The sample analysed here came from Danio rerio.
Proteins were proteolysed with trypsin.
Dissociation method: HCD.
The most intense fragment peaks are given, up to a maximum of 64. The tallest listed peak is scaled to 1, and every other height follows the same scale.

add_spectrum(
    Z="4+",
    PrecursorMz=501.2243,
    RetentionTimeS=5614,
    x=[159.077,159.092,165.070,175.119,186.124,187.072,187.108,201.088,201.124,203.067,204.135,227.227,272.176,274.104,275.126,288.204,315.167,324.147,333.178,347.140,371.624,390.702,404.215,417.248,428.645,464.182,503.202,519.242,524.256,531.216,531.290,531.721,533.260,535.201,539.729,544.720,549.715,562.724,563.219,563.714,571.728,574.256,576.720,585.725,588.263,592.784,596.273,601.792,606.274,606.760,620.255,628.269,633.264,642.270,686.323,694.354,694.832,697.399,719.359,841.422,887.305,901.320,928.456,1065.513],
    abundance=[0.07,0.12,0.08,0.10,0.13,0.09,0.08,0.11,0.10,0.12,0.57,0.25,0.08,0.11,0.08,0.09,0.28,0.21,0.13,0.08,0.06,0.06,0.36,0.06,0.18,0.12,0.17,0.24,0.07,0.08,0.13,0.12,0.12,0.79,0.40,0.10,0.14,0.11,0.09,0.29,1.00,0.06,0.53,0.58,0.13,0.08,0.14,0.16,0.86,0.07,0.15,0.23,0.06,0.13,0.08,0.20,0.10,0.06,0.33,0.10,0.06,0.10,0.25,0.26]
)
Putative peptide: M[Oxidation]QAELDNVNTLLSDAEGK with a calcium ion in place of two protons (+37.947 Da) (unlocalised) (prob. 40%)
Identified fragments: 204.135 = y2, 333.178 = y3, 404.215 = y4, 519.242 = y5, 606.274 = y6, 719.359 = y7, 347.140 = b3, 186.124 = y2-H2O, 187.108 = y2-NH3, 315.167 = y3-H2O, 588.263 = y6-H2O, 274.104 = internal-SDA